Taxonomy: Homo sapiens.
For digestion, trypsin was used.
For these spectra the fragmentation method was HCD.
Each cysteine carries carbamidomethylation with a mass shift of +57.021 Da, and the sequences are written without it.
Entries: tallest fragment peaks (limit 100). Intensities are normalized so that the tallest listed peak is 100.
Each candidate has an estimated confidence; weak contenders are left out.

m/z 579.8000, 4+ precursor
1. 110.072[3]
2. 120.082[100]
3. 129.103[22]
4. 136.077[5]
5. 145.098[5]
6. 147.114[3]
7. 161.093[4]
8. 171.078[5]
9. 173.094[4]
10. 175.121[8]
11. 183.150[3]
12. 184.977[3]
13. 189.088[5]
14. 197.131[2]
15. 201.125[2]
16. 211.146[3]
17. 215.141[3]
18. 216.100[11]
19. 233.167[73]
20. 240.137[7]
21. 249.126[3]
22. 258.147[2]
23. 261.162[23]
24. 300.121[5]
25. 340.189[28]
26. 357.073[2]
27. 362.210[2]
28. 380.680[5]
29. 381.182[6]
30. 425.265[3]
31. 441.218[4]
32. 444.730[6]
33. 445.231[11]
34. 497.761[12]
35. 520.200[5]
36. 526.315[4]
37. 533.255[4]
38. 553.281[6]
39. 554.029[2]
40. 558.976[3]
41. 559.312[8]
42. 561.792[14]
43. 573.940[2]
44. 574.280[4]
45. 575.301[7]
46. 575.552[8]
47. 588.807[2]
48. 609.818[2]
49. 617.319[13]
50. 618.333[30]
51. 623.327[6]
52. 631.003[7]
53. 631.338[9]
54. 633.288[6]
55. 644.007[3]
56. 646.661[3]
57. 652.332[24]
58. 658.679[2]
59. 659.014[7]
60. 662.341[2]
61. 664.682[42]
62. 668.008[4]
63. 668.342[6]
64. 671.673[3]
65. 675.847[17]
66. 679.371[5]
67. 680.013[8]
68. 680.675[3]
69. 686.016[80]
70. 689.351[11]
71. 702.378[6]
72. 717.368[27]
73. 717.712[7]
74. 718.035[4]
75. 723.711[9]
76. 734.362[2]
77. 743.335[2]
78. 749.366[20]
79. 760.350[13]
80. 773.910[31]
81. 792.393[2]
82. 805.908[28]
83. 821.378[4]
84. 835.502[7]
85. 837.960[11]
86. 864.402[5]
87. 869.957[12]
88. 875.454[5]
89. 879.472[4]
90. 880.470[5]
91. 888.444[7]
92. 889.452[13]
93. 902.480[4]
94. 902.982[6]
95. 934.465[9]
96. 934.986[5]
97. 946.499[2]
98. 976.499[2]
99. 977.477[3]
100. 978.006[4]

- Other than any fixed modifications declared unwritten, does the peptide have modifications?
  Yes: oxidation on M8.

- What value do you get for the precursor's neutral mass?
  2315.171 Da, i.e. (m/z − 1.00728) × 4.

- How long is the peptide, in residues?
  Number of residues: 19.

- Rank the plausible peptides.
  FLTSEKLM[+15.9949]DLQLSDSNFRR (confident)

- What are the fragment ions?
  120.082: imm. F | 161.093: internal-TS-CO | 171.078: internal-TS-H2O | 175.121: y1 | 189.088: internal-TS | 197.131: internal-LT-H2O | 201.125: internal-LS | 215.141: internal-LT | 233.167: a2 | 240.137: internal-EK-H2O | 258.147: internal-EK | 261.162: b2 | 340.189: y5^2 | 362.210: b3 | 441.218: y7^2 | 497.761: y8^2 | 553.281: y9-NH3^2 | 561.792: y9^2 | 575.301: parent-H2O^4 | 575.552: parent-H2O^4 13C | 588.807: b10-H2O^2 | 609.818: y10-NH3^2 | 618.333: y10^2 | 623.327: y15^3 | 652.332: y16^3 | 662.341: y5-NH3 | 675.847: y11^2 | 679.371: y5 | 686.016: y17^3 | 689.351: b6-NH3 | 717.368: y12-CH4SO^2 | 723.711: y18^3 | 749.366: y12^2 | 773.910: y13-CH4SO^2 | 805.908: y13^2 | 837.960: y14-CH4SO^2 | 864.402: y7-NH3 | 869.957: y14^2 | 976.499: y8-H2O

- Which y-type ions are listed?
  y1, y5, y7, y8, y9, y10, y11, y12, y13, y14, y15, y16, y17 and y18.

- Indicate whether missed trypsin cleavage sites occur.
  After K6 and R18; 2 in total.